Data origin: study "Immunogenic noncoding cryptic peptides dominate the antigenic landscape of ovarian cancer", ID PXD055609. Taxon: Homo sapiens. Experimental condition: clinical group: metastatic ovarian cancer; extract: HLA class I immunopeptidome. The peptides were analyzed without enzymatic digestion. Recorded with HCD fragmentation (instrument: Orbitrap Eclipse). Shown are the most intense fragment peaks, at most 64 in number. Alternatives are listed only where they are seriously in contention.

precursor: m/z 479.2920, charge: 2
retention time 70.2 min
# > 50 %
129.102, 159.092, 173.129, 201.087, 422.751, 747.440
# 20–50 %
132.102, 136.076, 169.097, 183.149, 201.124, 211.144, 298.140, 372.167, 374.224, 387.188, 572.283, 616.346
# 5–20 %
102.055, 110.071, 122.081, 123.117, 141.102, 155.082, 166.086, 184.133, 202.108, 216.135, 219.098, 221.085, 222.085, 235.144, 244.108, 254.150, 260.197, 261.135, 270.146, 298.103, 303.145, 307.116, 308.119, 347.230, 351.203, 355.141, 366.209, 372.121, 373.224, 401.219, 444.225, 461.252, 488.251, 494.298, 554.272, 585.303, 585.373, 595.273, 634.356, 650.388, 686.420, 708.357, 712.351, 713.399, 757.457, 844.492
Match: IPPGVFSKL, secure, 99%
Modifications: none; Molecular formula: C47H76N10O11; Calculated monoisotopic mass: 956.5695 Da; Precursor error: -0.1 ppm; Backbone bonds with an ion: 7 of 8; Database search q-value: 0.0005; Protein: Prolargin (PRELP, P51888); Protein positions: 186-194; Residues the ladder does not order: G4-V5
Identified fragments:
y1	132.102
a2	183.149
b2	211.144
PGV internal	254.150
y2	260.197
y3	347.230
PPGV internal	351.203
y7^2	374.224
PGVF internal	401.219
y8^2	422.751
PGVFS internal	488.251
y4	494.298
PPGVFS internal	585.303
PGVFSK internal	616.346
y6	650.388
y7	747.440
y8	844.492